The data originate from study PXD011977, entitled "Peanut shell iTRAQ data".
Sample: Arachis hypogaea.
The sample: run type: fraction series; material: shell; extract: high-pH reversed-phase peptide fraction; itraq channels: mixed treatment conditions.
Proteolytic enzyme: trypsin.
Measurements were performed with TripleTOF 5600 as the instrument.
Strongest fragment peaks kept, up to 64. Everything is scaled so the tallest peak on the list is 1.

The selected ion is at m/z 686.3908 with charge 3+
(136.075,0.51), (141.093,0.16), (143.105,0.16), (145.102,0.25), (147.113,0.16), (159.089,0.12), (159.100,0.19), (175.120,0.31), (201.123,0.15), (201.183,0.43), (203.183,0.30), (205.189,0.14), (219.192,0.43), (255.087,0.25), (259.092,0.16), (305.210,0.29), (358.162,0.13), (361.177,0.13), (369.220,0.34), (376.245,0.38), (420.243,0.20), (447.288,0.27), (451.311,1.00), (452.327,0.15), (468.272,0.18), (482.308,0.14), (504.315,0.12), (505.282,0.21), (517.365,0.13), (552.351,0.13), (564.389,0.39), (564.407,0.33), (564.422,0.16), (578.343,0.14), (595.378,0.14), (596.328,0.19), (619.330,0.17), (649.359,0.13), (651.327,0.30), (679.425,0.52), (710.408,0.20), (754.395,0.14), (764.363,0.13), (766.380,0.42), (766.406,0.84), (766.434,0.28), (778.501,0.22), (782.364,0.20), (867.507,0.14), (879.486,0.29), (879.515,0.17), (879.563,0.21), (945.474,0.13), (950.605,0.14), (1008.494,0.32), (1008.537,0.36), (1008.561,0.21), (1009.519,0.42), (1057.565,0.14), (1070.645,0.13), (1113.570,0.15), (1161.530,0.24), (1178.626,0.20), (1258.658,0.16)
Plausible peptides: {"(+304.21)-AAGFDLEVATVDLK(+304.21)": 0.99}
Modifications: an iTRAQ 8-plex tag on the N-terminus and an iTRAQ 8-plex tag on K14
Chemical formula: C79[13C]14H153N21[15N]2O28
Explained intensity: 30%
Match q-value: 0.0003
Organism: Arachis hypogaea
Order not fixed by the main ion series: F4-D5, V8-A9
Peak assignments: internal-DLE 358.162; b1 376.245; b2 447.288; y1 451.311; b3 504.315; y2 564.407; y3 679.425; b5 766.406; y4 778.501; b6 879.486; b7 1008.537; b9 1178.626